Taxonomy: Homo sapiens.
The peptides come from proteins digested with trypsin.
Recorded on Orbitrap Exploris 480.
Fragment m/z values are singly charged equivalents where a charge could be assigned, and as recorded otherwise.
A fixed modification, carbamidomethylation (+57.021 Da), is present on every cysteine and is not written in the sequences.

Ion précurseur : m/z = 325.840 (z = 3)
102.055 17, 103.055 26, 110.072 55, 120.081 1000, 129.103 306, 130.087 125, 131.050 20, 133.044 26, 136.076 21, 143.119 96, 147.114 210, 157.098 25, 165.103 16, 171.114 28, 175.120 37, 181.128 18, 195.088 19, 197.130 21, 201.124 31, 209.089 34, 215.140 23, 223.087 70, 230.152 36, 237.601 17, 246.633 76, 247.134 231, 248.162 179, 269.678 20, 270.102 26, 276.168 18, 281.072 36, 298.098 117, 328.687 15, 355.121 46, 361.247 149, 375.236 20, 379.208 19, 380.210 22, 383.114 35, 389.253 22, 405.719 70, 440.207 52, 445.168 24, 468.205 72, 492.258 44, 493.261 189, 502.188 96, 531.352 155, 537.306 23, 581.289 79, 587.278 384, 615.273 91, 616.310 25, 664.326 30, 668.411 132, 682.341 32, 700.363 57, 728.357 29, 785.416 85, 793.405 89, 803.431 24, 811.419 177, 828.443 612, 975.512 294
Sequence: FCHGILTK
Match probability: 99%
Modifications: only the fixed ones | Explained intensity: 77% | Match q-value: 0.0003 | Measured neutral mass: 974.498 Da | Residues the ladder does not order: none
Labelled peaks: [(120.081, "immonium F"), (828.443, "y7"), (587.278, "a5"), (129.103, "y1-18"), (975.512, "parent"), (147.114, "y1"), (248.162, "y2"), (811.419, "y7-17"), (531.352, "y5"), (361.247, "y3"), (668.411, "y6"), (130.087, "y1-17"), (298.098, "int(CH)"), (143.119, "int(GI-28)"), (502.188, "b4"), (615.273, "b5"), (468.205, "int(CHGI)"), (405.719, "y7-18^2+"), (223.087, "b3^2+"), (700.363, "a6"), (110.072, "immonium H"), (355.121, "int(CHG)"), (230.152, "y2-18"), (728.357, "b6"), (171.114, "int(GI)"), (270.102, "int(CH-28)"), (133.044, "immonium C(cam)"), (445.168, "b3"), (215.140, "int(LT)"), (197.130, "int(LT-18)"), (195.088, "int(HG)"), (181.128, "y3^2+")]